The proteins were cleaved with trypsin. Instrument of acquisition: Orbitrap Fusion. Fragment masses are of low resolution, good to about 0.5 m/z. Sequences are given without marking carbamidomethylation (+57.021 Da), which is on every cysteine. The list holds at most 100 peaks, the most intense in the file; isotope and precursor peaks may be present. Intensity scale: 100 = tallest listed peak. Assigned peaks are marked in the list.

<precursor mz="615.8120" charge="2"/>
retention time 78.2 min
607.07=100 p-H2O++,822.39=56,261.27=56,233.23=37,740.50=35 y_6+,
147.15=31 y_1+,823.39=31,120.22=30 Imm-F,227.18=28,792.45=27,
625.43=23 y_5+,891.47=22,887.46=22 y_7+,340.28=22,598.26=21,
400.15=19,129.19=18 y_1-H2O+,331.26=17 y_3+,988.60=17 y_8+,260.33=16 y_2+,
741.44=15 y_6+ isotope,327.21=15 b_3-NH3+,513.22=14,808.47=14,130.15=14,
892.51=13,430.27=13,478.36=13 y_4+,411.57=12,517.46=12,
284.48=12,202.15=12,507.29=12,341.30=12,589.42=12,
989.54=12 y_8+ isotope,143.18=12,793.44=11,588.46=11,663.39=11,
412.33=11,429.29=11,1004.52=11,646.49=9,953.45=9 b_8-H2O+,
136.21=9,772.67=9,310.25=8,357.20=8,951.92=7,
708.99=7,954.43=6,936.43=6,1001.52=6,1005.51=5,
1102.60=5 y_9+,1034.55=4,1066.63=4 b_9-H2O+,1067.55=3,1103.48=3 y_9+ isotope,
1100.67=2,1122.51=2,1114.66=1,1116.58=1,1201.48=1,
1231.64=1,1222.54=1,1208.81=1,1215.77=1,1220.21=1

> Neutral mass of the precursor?
1229.609 Da = 2 × (m/z − 1.00728).

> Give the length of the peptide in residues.
Peptide length = 10 residues.

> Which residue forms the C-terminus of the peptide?
Lysine (K)

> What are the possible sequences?
QNTFDFFALK (0.99)